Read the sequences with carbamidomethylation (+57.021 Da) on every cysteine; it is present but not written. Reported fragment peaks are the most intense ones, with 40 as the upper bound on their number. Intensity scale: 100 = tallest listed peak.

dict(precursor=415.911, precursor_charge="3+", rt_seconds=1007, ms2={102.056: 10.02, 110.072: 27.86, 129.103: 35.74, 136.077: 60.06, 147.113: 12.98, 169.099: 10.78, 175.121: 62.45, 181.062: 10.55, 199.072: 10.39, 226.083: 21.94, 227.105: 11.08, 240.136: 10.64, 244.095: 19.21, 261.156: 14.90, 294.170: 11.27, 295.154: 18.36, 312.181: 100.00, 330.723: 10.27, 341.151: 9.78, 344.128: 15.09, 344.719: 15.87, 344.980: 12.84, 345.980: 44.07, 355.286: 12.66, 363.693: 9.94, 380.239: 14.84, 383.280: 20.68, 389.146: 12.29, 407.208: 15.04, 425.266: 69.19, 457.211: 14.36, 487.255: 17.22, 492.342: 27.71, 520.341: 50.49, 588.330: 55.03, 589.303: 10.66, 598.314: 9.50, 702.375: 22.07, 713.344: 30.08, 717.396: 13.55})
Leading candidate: RLLHPAAPENK [near certain, 99%]
Molecular formula: C55H92N18O15
Share of listed intensity explained: 30%
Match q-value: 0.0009
Measured neutral mass: 1244.711 Da
Fragment assignments:
b4 520.341
y1-18 129.103
Imm-H 110.072
a4 492.342
b3 383.280
y4 487.255
b6^2+ 344.719
y2 261.156
b7^2+ 380.239
y1 147.113
a3 355.286
int PAA 240.136
Imm-E 102.056
y7^2+ 363.693
int PEN 341.151

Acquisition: The sample was digested using trypsin. The instrument in this experiment was Orbitrap Fusion Lumos; ions were fragmented by HCD.